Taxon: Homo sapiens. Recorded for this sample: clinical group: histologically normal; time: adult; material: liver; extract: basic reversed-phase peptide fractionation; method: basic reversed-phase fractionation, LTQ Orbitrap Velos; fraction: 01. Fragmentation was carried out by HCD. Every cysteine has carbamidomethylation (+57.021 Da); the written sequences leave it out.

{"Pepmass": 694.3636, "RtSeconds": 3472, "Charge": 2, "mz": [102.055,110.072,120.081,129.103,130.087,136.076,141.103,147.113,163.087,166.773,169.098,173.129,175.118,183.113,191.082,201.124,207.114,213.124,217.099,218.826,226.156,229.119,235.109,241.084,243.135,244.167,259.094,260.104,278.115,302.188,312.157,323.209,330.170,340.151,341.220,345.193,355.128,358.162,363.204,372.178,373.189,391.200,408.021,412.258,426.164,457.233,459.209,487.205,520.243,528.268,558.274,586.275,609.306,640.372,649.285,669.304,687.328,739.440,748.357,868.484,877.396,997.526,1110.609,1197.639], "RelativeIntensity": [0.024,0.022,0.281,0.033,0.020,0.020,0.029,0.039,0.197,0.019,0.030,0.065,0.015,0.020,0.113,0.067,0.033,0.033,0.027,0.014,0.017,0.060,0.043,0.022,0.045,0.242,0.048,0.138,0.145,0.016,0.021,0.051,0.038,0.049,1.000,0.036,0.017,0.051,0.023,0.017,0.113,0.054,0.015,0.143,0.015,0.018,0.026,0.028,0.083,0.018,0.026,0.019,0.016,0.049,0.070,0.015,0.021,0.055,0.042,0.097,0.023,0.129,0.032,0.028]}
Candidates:
1) [Carbamyl]-FSIEEVEVAPPK (0.99)
Mods: carbamylation on the N-terminus; Error: +6.9 ppm; Backbone bonds with an ion: 11 of 11; Order not shown by the fragments: none
Annotation:
m/z 147.113: y1 +K
m/z 244.167: y2 +P
m/z 341.220: y3 +P
m/z 412.258: y4 +A
m/z 640.372: y6 +EV
m/z 739.440: y7 +V
m/z 868.484: y8 +E
m/z 997.526: y9 +E
m/z 1110.609: y10 +I
m/z 1197.639: y11 +S
m/z 191.082: b1 +[Carbamyl]-F
m/z 278.115: b2 +S
m/z 391.200: b3 +I
m/z 520.243: b4 +E
m/z 649.285: b5 +E
m/z 748.357: b6 +V
m/z 877.396: b7 +E
m/z 129.103: y1-H2O
m/z 130.087: y1-NH3
m/z 226.156: y2-H2O
m/z 323.209: y3-H2O
m/z 260.104: b2-H2O
m/z 373.189: b3-H2O
m/z 163.087: a1
m/z 363.204: a3
m/z 141.103: int AP-CO
m/z 169.098: int AP
m/z 173.129: int SI-CO
m/z 183.113: int SI-H2O
m/z 201.124: int SI
m/z 229.119: int EV
m/z 241.084: int EE-H2O
m/z 243.135: int IE
m/z 259.094: int EE
m/z 312.157: int SIE-H2O
m/z 330.170: int SIE
m/z 340.151: int EEV-H2O
m/z 358.162: int EEV
m/z 372.178: int IEE
m/z 457.233: int EVEV
m/z 459.209: int SIEE
m/z 487.205: int EEVE
m/z 102.055: imm. E
m/z 120.081: imm. F